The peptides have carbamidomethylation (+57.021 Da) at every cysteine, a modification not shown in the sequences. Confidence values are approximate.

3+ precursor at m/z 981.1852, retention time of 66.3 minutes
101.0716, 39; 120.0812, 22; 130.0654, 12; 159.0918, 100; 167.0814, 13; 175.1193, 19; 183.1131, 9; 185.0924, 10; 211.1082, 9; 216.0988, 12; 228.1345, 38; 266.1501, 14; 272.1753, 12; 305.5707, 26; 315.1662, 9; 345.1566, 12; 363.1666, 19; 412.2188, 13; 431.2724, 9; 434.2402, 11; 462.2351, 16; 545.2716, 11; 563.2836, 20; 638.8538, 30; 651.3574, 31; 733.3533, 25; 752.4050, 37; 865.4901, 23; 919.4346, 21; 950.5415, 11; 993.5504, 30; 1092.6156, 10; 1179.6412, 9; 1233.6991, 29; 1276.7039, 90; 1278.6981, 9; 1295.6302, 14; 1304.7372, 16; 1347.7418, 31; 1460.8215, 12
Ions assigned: 175.1193 [y1]; 431.2724 [y3]; 651.3574 [y5]; 752.4050 [y6]; 865.4901 [y7]; 993.5504 [y8]; 1092.6156 [y9]; 1179.6412 [y10]; 1276.7039 [y11]; 638.8538 [y11++]; 1347.7418 [y12]; 1460.8215 [y13]; 363.1666 [b3]; 462.2351 [b4]; 563.2836 [b5]; 1295.6302 [b12]; 345.1566 [b3-H2O]; 545.2716 [b5-H2O]; 434.2402 [a4]; 167.0814 [internal-PS-H2O]; 185.0924 [internal-PS]; 216.0988 [internal-SQ]; 228.1345 [internal-QV]; 315.1662 [internal-SQV]; 412.2188 [internal-PSVQ]; 101.0716 [imm Q]; 120.0812 [imm F]; 159.0918 [imm W]
Peptide: FSQVTPTSFTAQWIAPSVQLTGYR(cit)VR
Match confidence: 90%
Alternatives: none
Calculated mass: 2940.5134 Da
Precursor error: +6.9 ppm
Intensity explained: 78%
Cleavages seen: 15 of 25
Observed mass: 2940.534 Da
Residues the ladder does not order: F1-Q3, P6-Q12, G22-Y23, R24-V25

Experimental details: Source organism: Mus musculus. Sample conditions: treatment: pulsed SILAC heavy lysine diet. Digested with trypsin. Acquired with HCD fragmentation.